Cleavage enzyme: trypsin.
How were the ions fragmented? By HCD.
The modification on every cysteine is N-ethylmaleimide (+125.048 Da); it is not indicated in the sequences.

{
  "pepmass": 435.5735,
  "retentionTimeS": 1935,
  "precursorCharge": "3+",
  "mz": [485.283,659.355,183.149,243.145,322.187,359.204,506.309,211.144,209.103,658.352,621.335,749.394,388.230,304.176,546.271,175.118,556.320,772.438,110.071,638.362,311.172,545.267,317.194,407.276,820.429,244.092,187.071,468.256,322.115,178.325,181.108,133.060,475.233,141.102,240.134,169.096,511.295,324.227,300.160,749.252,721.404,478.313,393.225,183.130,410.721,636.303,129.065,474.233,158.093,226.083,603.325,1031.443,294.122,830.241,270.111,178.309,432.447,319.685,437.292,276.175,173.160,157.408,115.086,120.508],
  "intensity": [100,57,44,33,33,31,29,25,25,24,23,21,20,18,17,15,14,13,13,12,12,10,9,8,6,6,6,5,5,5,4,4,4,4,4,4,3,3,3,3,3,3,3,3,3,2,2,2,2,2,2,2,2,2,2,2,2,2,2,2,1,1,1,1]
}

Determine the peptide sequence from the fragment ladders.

The precursor ion (m/z 435.5735, charge 3+) has a neutral mass of 1303.699 Da.

From the C-terminus, the y series, with water plus one proton (19.018) as its origin:
y1 175.118: +156.100 = R
y3 317.194: +142.076 = perhaps A + A
y4 388.230: +71.036 = A
y5 485.283: +97.053 = P
y6 556.320: +71.037 = A
From the end of the y ladder to the whole peptide (MH+): 748.39 = a gap, not read here

With a proton (1.007) as the starting point, the b ladder from the N-terminus reads:
b2 209.103: +208.096 = perhaps A + H (order unknown)
b3 322.187: +113.084 = L/I
b5 506.309: +184.122 = perhaps A + L/I (order unknown)
b6 621.335: +115.026 = D
b7 749.394: +128.059 = Q
b8 820.429: +71.035 = A

Combined: [208.096]L[184.122]DQAPA[142.076]R. These steps give only the mass of each gap. Read L as L or I.

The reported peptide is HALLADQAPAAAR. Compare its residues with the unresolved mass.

208.096: HA, 208.096 by calculation
184.122: LA, 184.121 by calculation
142.076: AA, 142.074 by calculation
The peptide's calculated mass is 1303.700 Da.

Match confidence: 99%
Assignments: 110.071 immonium H, 141.102 int AP-CO, 158.093 y1-NH3, 169.096 int AP, 175.118 y1, 181.108 a2, 187.071 int AD, 209.103 b2, 240.134 int APA, 243.145 y5^2+, 244.092 int DQ, 304.176 b3-H2O, 311.172 b6^2+, 317.194 y3, 322.187 b3, 388.230 y4, 410.721 b8^2+, 468.256 y5-NH3, 478.313 a5, 485.283 y5, 506.309 b5, 556.320 y6, 603.325 b6-H2O, 621.335 b6, 721.404 a7, 749.394 b7, 820.429 b8